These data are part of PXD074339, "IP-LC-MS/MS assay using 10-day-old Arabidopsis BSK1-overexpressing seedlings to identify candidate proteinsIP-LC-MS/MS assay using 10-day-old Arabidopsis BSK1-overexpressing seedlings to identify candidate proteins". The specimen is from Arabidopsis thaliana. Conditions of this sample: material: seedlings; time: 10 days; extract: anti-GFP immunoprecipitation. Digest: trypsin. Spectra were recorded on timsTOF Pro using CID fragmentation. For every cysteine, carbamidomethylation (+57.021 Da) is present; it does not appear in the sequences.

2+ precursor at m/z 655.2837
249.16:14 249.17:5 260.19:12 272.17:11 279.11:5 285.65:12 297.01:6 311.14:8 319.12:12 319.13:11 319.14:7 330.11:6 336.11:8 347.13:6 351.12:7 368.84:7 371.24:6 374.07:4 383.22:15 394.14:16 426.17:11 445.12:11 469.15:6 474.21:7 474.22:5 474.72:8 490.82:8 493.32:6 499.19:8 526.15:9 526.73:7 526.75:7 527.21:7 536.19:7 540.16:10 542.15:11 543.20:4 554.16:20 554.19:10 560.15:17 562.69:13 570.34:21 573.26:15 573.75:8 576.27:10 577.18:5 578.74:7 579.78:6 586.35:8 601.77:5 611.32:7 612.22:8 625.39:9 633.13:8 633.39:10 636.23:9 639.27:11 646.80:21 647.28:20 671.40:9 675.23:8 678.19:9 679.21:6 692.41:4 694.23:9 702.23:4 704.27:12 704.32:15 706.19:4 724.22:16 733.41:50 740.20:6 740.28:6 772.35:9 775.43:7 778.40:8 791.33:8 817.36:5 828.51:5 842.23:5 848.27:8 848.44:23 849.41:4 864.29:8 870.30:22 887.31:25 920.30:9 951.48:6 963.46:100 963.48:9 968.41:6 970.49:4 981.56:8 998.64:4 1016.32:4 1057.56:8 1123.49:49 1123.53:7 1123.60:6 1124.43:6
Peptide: WCDDYFYIK (prob. 99%)
PTMs: only the fixed ones | Formula: C63H80N12O17S | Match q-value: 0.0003 | Measured neutral mass: 1308.553 Da | Order not fixed by the main ion series: Y7-K9
Assigned peaks:
y7 963.46
y8 1123.49
b6 887.31
y6 848.44
y4 570.34
a2 319.12
b4 577.18